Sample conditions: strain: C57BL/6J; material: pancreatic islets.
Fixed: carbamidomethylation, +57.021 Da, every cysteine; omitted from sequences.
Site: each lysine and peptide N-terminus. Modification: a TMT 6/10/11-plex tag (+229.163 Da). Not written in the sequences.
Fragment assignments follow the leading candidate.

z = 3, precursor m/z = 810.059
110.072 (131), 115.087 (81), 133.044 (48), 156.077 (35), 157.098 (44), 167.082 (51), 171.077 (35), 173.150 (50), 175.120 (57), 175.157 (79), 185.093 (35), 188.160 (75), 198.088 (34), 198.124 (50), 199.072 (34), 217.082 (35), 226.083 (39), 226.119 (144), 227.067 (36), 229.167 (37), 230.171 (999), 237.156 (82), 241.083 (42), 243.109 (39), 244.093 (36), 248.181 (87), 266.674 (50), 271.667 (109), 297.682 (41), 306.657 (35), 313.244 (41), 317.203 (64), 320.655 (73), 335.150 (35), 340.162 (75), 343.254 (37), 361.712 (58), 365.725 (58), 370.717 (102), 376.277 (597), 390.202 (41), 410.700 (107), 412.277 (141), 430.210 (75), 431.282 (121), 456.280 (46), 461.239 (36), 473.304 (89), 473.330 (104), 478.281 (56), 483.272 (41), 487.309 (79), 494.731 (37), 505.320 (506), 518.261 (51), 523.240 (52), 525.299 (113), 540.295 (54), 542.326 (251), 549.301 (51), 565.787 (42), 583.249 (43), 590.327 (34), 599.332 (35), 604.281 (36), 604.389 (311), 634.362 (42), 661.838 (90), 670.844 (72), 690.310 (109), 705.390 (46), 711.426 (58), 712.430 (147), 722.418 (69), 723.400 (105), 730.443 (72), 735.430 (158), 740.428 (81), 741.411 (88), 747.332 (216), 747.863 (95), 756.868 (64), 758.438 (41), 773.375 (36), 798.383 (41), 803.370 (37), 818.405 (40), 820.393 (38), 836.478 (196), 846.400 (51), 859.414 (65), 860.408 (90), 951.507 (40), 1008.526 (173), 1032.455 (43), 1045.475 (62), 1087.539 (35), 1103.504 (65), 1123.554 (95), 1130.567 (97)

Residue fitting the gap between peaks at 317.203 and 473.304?
Spacing 156.101 -> arginine (R), residue mass 156.101.

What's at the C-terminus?
K, that is, lysine.

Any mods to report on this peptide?
Yes, it is modified: phosphorylation on S3.

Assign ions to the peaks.
mz,ion
376.277,y1 +K
505.320,y2 +E
604.389,y3 +V
735.430,y4 +M
836.478,y5 +T
951.507,y6 +D
1008.526,y7 +G
1123.554,y8 +D
317.203,b1 +S
473.304,b2 +R
237.156,b2^2
320.655,b3^2 +S(ph)
487.309,y2-18
456.280,b2-17
542.326,b3-98
271.667,b3-98^2
740.428,b5-98
820.393,b5-18
370.717,b5-98^2
410.700,b5-18^2
483.272,b7-98^2
540.295,b8-98^2
661.838,b10-98^2
747.863,b12-98^2
798.383,b13-98^2
198.124,internal PQ-28
199.072,internal DT-18
217.082,internal DT
226.119,internal PQ
243.109,internal QN
244.093,internal QD
340.162,internal PQN
583.249,internal PQNQD
230.171,tag ion

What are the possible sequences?
SRS(ph)PTPQNQDGDTMVEK
Assignment confidence: 0.98

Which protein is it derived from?
Protein Aster-B (Gramd1b, Q80TI0), residues 28 to 44.

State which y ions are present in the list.
y1, y2, y3, y4, y5, y6, y7 and y8.

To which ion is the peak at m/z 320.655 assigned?
m/z: 320.655 | Ion: b3^2 | Description: the first 3 residues (SRS), charge 2+